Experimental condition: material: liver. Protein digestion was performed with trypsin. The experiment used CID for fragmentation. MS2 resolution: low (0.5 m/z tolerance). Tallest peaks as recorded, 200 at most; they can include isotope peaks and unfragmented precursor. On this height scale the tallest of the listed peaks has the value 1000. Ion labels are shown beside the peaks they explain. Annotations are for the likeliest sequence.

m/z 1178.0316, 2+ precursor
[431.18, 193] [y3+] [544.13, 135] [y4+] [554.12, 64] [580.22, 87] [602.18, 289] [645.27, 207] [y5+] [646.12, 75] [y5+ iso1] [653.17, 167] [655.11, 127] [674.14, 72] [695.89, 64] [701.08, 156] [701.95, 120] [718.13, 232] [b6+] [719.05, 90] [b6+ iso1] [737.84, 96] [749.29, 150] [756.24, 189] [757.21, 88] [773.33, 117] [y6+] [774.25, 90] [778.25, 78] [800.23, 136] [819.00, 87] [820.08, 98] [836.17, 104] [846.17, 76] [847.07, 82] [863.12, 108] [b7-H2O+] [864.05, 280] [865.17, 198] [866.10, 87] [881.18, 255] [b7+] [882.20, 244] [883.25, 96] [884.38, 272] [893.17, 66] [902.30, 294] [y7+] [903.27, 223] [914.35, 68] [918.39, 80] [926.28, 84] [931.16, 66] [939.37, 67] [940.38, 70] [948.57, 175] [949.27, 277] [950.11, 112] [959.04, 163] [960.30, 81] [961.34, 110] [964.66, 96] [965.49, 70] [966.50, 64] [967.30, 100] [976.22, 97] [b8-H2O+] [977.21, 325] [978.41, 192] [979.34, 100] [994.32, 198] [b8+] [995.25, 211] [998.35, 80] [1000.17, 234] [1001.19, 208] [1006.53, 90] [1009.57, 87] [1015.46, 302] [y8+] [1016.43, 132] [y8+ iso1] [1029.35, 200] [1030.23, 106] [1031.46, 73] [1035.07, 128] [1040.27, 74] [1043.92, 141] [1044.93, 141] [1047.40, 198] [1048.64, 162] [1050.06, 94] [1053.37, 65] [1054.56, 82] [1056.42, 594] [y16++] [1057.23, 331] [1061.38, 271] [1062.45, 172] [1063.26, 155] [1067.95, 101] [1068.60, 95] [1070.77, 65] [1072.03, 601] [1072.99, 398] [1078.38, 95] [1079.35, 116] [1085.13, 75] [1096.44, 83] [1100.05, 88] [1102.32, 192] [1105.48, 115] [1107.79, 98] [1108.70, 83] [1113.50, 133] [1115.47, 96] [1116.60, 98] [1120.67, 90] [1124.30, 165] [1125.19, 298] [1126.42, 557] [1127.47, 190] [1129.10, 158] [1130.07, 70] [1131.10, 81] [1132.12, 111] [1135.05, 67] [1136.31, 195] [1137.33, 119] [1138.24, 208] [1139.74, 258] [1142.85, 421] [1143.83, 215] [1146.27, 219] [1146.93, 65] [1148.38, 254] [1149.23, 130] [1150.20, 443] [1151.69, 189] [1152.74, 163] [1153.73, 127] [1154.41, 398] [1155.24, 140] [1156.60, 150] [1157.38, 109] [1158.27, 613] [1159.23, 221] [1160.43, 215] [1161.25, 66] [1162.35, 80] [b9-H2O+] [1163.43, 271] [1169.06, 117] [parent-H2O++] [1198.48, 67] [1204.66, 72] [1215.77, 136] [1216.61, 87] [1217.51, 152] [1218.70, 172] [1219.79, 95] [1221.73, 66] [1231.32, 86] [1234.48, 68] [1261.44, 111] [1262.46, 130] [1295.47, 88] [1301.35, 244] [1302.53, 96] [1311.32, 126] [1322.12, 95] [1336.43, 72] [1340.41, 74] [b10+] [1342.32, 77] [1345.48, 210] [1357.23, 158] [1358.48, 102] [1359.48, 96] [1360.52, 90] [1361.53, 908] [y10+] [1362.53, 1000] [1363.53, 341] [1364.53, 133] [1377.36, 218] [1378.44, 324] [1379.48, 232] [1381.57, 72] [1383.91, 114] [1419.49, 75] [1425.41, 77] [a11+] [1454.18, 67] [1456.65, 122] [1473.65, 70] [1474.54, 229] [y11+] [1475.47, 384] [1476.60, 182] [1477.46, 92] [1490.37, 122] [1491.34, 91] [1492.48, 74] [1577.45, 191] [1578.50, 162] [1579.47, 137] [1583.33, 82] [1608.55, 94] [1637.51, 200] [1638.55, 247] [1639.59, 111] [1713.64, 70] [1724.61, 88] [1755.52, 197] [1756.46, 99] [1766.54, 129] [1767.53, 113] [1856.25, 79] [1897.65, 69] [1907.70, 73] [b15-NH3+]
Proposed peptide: [Carbamidomethyl]-GETDEEYLWC[Carbamidomethyl]IEQTLHFK
Posterior probability: 55%
Other contenders: GE[Carbamidomethyl]TDEEYLWC[Carbamidomethyl]IEQTLHFK - 15%
The peaks do not settle the modification site.
Precursor neutral mass: 2354.049 Da